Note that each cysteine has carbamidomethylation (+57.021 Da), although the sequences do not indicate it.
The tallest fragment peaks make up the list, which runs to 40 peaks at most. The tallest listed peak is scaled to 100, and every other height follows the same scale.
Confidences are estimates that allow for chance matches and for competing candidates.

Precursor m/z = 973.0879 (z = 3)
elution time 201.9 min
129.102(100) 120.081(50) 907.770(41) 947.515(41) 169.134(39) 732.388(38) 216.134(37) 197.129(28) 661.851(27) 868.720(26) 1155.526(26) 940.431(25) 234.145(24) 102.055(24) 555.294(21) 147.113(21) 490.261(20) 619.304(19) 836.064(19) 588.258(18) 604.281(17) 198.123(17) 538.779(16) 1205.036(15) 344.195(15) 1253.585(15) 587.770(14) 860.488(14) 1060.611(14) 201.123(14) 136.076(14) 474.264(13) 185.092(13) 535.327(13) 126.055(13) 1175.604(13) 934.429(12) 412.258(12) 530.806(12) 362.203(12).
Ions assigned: y_1 (147.113); y_2 (234.145); y_3 (362.203); y_4 (490.261); y_5 (619.304); y_6 (732.388); y_7 (860.488); y_8 (947.515); y_8(2+) (474.264); y_9(2+) (530.806); y_11(2+) (661.851); b_2 (216.134); b_4 (412.258); y_1-18 (129.102); y_3-18 (344.195); b_2-18 (198.123); prec-98(3+) (940.431); int PV-28 (169.134); int SP (185.092); int PV (197.129); int IS (201.123); E immonium (102.055); F immonium (120.081)
Best match: KSPVFS(ph)DEDS(ph)DLDFDISKLEQQSK (weak, 45%); or KS(ph)PVFS(ph)DEDSDLDFDISKLEQQSK (very weak, 30%); or KS(ph)PVFSDEDS(ph)DLDFDISKLEQQSK (very weak, 20%)
Source protein: U3 small nucleolar ribonucleoprotein protein MPP10 (MPHOSPH10, O00566); Neutral mass: 2916.242 Da

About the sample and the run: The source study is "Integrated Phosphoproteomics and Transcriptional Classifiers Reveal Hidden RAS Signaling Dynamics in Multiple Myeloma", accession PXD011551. The analysed material came from Homo sapiens. Experimental condition: health: multiple myeloma; strain: AMO-1; extract: phosphopeptide enrichment (Fe3+-IMAC). Digested with trypsin. Instrument and fragmentation method: Q Exactive Plus, HCD.